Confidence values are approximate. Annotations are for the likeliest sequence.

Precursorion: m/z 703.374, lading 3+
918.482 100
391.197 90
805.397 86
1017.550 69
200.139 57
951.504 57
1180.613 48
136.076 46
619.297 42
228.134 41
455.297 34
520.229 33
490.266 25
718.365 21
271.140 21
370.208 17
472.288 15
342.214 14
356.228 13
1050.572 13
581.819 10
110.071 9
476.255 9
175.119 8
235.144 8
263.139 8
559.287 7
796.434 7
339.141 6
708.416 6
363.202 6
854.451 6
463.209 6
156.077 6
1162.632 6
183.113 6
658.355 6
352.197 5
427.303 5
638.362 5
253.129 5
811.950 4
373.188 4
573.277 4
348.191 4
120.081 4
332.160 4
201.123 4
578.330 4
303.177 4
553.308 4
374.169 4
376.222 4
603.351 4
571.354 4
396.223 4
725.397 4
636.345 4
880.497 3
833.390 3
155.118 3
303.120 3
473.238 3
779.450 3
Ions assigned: y1+ +R 175.119, y4+ +PLS 472.288, y5+ +V 571.354, y6+ +H 708.416, y7+ +A 779.450, y8+ +T 880.497, y10++ +PQ 553.308, y11+ +G 1162.632, y11++ 581.819, y12++ +I 638.362, y15++ +SFL 811.950, y17+++ +HF 636.345, b3+ +NSH 339.141, b7+ 833.390, y4-NH3++ 228.134, a7+ 805.397, imm H 110.071, imm F 120.081
Possible sequences:
1. NSHFSFLIGPQTAHVPLSR [0.90]
Mods: none; Formula: C96H146N28O26; Bond coverage: 12 of 18; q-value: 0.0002; Protein: U3 small nucleolar RNA-associated protein 10 (A0A0F7SYG8); Protein positions: 159-177; Observed mass: 2107.100 Da

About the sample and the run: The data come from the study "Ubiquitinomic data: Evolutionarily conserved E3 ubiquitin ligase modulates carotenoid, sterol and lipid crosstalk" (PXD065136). The sample comes from Phaffia rhodozyma. The study asks how the E3 ubiquitin ligase PTR1 regulates carotenoid, sterol and lipid metabolism in the astaxanthin-producing yeast Xanthophyllomyces dendrorhous. Ubiquitinated peptides from wild-type strain CBS 6938 cells were compared with those from a PTR1-disrupted mutant. Experimental condition: strain: CBS 6938; material: cells; time: 12 h culture; extract: K-ε-GG ubiquitin remnant peptide enrichment. The digest was prepared with trypsin. Acquired on Q Exactive HF-X with HCD.